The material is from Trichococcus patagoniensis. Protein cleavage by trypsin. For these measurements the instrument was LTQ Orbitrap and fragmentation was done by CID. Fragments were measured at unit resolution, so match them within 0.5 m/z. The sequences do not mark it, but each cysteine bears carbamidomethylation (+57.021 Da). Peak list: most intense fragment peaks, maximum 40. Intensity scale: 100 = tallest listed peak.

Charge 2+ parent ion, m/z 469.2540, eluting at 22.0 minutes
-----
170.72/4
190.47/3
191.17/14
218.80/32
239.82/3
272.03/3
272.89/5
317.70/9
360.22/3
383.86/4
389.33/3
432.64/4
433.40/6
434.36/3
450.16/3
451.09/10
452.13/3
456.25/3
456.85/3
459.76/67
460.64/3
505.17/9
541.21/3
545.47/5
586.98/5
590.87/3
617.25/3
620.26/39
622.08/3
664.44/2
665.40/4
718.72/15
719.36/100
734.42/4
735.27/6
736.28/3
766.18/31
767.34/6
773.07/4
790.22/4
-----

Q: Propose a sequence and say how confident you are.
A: AFVDGTSLK [probable]

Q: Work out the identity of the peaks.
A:
y5: 505.17
y6: 620.26
y7: 719.36
y7²⁺: 360.22
b2: 218.80
a2: 191.17
precursor-H2O²⁺: 459.76

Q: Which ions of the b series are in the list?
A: b2.

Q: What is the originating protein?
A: Fumarate hydratase class II (fumC, A0A2T5I976), residues 421 to 429.

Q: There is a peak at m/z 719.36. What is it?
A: The ion observed at m/z 719.36 is y7. It represents the last 7 residues (VDGTSLK), charge 1+.

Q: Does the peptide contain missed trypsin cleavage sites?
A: None were missed.